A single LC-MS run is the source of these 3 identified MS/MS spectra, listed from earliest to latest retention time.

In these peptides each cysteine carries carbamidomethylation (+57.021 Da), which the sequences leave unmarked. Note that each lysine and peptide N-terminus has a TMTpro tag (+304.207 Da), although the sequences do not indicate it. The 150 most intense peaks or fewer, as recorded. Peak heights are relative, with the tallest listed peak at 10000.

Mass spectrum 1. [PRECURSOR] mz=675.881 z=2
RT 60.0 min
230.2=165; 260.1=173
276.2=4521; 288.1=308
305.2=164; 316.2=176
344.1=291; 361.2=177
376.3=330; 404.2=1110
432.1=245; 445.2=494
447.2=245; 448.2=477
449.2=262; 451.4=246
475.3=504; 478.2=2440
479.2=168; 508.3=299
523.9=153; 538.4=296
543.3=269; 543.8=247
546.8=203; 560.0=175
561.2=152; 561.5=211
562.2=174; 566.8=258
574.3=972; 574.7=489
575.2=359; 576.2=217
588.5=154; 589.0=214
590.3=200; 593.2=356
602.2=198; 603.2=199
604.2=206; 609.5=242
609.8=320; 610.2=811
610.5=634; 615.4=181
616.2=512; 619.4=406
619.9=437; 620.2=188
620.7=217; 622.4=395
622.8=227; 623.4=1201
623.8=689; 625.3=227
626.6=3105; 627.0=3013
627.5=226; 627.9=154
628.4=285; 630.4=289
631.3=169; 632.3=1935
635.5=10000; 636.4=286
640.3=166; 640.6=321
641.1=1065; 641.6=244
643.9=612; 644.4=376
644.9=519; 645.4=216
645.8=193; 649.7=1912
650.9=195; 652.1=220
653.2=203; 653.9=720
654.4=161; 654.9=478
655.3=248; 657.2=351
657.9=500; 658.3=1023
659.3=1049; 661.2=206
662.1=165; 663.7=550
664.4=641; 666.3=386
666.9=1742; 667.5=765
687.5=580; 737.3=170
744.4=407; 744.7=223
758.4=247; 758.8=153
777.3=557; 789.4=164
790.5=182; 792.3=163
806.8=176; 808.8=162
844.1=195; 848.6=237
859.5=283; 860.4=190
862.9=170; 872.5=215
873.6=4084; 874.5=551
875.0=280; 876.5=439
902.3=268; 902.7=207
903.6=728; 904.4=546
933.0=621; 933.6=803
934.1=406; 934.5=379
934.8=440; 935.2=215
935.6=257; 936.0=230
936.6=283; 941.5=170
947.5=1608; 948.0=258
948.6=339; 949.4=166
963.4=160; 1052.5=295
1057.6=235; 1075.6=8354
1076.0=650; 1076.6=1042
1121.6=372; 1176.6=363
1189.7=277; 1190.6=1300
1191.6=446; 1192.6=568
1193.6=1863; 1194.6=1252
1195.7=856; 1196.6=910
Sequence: VAVLADSDTR
Chance of being right: 99%
Calculated monoisotopic mass: 1349.7475 Da
Matched intensity: 29%
Peak annotations: 276.2 y(2), 376.3 a(1), 404.2 b(1), 475.3 b(2), 478.2 y(4), 479.2 y(4) 13C, 574.3 b(3), 593.2 y(5), 666.9 parent-H2O²⁺, 687.5 b(4), 777.3 y(7), 873.6 b(6), 874.5 b(6) 13C, 947.5 y(9), 1057.6 b(8)-H2O, 1075.6 b(8), 1176.6 b(9)

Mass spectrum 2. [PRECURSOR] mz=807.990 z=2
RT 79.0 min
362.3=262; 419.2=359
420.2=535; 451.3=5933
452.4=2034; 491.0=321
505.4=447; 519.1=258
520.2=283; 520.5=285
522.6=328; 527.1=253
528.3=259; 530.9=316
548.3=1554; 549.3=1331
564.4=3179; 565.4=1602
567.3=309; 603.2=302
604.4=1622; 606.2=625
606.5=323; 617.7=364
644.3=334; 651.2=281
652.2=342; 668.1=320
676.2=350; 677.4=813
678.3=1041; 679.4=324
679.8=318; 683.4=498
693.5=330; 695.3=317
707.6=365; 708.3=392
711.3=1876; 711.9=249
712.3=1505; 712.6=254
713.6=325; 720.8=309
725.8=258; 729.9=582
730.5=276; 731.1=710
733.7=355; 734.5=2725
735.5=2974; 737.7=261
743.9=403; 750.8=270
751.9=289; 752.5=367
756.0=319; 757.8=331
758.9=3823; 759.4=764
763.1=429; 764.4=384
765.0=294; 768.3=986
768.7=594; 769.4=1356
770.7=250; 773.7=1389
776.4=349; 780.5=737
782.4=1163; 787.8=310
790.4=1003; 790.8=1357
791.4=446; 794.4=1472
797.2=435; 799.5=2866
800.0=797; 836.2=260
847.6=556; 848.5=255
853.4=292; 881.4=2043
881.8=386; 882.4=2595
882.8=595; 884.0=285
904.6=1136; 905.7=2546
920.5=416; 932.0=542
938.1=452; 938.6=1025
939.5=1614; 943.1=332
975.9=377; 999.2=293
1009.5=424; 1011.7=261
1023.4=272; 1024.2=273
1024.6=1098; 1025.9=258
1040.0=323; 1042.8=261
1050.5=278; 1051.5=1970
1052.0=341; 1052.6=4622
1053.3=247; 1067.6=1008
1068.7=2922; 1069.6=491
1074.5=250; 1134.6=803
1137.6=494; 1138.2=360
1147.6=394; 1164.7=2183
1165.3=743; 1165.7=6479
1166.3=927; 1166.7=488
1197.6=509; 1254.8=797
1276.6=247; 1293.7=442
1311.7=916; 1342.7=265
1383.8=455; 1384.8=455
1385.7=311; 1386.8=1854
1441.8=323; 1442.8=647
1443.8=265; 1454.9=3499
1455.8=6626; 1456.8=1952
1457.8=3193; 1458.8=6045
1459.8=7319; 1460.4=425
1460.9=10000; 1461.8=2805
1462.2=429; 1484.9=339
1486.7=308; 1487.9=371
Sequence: GGEYGLGLIK
Chance of being right: 99%
Calculated monoisotopic mass: 1613.9638 Da
Matched intensity: 20%
Peak annotations: 419.2 b(2), 451.3 y(1), 452.4 y(1) 13C, 520.2 a(3), 548.3 b(3), 564.4 y(2), 565.4 y(2) 13C, 677.4 y(3), 683.4 a(4), 711.3 b(4), 734.5 y(4), 768.3 b(5), 847.6 y(5), 848.5 y(5) 13C, 881.4 b(6), 904.6 y(6), 920.5 b(7)-H2O, 1051.5 b(8), 1067.6 y(7), 1164.7 b(9)

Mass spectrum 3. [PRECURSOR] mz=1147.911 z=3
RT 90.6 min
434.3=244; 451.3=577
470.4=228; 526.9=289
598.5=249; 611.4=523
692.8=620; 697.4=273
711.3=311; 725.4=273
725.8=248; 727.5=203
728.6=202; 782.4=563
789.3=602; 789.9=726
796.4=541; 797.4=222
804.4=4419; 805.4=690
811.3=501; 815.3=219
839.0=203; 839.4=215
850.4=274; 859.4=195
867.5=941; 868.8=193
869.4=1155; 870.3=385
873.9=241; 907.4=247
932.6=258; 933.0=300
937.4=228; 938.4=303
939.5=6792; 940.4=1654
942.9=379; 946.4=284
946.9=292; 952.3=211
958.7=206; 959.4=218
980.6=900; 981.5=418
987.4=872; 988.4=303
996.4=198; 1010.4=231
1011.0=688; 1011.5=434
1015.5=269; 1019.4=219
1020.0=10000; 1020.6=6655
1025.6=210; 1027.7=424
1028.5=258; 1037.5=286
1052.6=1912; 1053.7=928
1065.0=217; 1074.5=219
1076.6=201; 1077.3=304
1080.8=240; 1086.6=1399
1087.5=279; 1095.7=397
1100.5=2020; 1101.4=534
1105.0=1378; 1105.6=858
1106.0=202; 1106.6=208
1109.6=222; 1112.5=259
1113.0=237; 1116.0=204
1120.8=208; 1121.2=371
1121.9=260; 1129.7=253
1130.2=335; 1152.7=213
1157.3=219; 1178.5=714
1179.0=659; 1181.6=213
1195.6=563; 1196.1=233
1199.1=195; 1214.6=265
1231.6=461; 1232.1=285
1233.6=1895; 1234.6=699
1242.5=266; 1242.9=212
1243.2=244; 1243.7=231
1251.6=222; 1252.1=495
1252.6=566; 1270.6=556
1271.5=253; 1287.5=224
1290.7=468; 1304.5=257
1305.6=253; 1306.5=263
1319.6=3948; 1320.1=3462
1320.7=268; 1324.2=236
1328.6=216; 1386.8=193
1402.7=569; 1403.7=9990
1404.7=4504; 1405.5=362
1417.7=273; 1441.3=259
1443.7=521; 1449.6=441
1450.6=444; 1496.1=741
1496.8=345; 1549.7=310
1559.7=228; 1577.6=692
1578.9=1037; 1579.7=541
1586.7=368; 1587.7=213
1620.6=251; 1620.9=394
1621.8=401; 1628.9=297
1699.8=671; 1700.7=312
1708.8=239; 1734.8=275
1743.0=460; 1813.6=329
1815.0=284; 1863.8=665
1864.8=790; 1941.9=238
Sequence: EQGGQPGGAFGLPGGQAGQDFELPDEFK
Chance of being right: 99%
Calculated monoisotopic mass: 3440.7134 Da
Matched intensity: 51%
Peak annotations: 598.5 y(2), 727.5 y(3), 804.4 b(5), 805.4 b(5) 13C, 939.5 y(5), 940.4 y(5) 13C, 942.9 y(14)²⁺, 987.4 a(8), 1015.5 b(8), 1020.0 y(16)²⁺, 1052.6 y(6), 1053.7 y(6) 13C, 1076.6 y(17)²⁺, 1086.6 b(9), 1087.5 b(9) 13C, 1105.0 y(18)²⁺, 1181.6 y(7), 1233.6 b(10), 1234.6 b(10) 13C, 1290.7 b(11), 1319.6 y(23)²⁺, 1328.6 y(8), 1403.7 b(12), 1404.7 b(12) 13C, 1443.7 y(9), 1628.9 y(11), 1699.8 y(12), 1700.7 y(12) 13C, 1743.0 b(16), 1941.9 y(15)

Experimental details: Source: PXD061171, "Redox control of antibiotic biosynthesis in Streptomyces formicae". Taxonomy: Streptomyces formicae. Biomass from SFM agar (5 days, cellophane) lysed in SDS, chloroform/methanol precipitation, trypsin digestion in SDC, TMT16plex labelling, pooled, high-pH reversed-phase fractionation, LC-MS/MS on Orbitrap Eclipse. Proteolytic enzyme: trypsin. Spectra from Orbitrap Eclipse, fragmentation method CID. MS2 resolution: low (0.5 m/z tolerance).